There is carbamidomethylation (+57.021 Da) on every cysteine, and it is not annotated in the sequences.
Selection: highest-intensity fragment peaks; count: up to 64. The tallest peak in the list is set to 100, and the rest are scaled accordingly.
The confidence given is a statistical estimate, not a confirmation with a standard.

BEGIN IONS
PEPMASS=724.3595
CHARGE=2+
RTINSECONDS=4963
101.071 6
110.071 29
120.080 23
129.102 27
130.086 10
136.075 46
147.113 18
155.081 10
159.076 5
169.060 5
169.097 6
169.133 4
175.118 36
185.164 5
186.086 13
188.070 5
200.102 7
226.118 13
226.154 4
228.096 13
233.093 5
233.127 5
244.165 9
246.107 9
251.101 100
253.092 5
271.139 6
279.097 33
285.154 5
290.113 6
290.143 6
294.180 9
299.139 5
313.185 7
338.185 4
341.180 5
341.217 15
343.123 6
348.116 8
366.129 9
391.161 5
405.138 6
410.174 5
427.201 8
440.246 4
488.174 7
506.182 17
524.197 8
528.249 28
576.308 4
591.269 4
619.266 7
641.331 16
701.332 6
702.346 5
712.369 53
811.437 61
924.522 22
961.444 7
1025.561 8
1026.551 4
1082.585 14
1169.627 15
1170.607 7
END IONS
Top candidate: DYSGTIVAITHDR - near certain, 99%
Elemental formula: C62H98N18O22
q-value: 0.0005
Stretches of unproven order: D1-Y2
Peak identities: 110.07 -> imm H, 136.08 -> imm Y, 159.08 -> int. GT, 175.12 -> y1, 228.10 -> int. SGT-H2O, 246.11 -> int. SGT, 251.10 -> a2, 253.09 -> int. HD, 279.10 -> b2, 290.14 -> y2, 348.12 -> b3-H2O, 366.13 -> b3, 405.14 -> b4-H2O, 410.17 -> y3-NH3, 427.20 -> y3, 506.18 -> b5-H2O, 524.20 -> b5, 528.25 -> y4, 576.31 -> y11-H2O++, 619.27 -> b6-H2O, 641.33 -> y5, 712.37 -> y6, 811.44 -> y7, 924.52 -> y8, 1025.56 -> y9, 1082.59 -> y10, 1169.63 -> y11

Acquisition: Proteolytic enzyme: trypsin. Recorded with HCD fragmentation (instrument: Q Exactive).